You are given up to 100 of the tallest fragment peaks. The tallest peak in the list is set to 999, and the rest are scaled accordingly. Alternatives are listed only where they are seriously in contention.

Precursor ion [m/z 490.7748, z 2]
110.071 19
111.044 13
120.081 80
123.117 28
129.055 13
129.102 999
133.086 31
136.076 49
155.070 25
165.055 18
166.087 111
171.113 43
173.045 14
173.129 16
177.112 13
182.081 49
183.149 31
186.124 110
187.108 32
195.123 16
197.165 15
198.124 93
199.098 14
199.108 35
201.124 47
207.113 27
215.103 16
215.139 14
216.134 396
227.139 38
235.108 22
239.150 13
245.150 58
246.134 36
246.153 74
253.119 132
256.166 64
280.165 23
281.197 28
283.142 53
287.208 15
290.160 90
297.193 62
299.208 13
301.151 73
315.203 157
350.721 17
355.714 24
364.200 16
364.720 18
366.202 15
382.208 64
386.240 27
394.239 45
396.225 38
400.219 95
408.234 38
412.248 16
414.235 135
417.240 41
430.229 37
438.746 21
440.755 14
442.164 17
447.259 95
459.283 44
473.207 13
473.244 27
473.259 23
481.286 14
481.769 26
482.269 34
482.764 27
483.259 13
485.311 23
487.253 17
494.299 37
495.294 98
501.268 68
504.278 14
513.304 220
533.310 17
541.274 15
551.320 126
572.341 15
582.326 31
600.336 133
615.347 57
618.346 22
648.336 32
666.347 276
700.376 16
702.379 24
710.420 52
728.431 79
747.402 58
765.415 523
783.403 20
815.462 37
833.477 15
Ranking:
- SKVDGKLSF [firm, 99%]
Elemental formula: C44H73N11O14
Theoretical neutral mass: 979.5338 Da
Taxon: Homo sapiens
Precursor neutral mass: 979.535 Da
Stretches of unproven order: none
Assignments: 166.087 [y1] | 253.119 [y2] | 366.202 [y3] | 494.299 [y4] | 551.320 [y5] | 666.347 [y6] | 765.415 [y7] | 447.259 [y8++] | 216.134 [b2] | 315.203 [b3] | 430.229 [b4] | 487.253 [b5] | 615.347 [b6] | 728.431 [b7] | 364.720 [b7++] | 815.462 [b8] | 408.234 [b8++] | 235.108 [y2-H2O] | 533.310 [y5-H2O] | 648.336 [y6-H2O] | 747.402 [y7-H2O] | 438.746 [y8-NH3++] | 198.124 [b2-H2O] | 199.108 [b2-NH3] | 297.193 [b3-H2O] | 710.420 [b7-H2O] | 355.714 [b7-H2O++] | 287.208 [a3] | 481.769 [parent-H2O++] | 173.129 [int LS-CO] | 186.124 [int GK] | 187.108 [int VD-CO] | 201.124 [int LS] | 215.103 [int VD] | 299.208 [int GKL] | 301.151 [int DGK] | 386.240 [int GKLS] | 400.219 [int KVDG] | 414.235 [int DGKL] | 120.081 [Imm-F]

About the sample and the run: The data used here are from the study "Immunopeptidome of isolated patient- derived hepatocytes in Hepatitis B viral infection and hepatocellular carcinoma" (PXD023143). Sample from Homo sapiens. Sample details: extract: HLA-I bound peptides (immunoprecipitation). No digest: the peptides were measured without adding a protease. These are HCD spectra acquired on Orbitrap Fusion Lumos.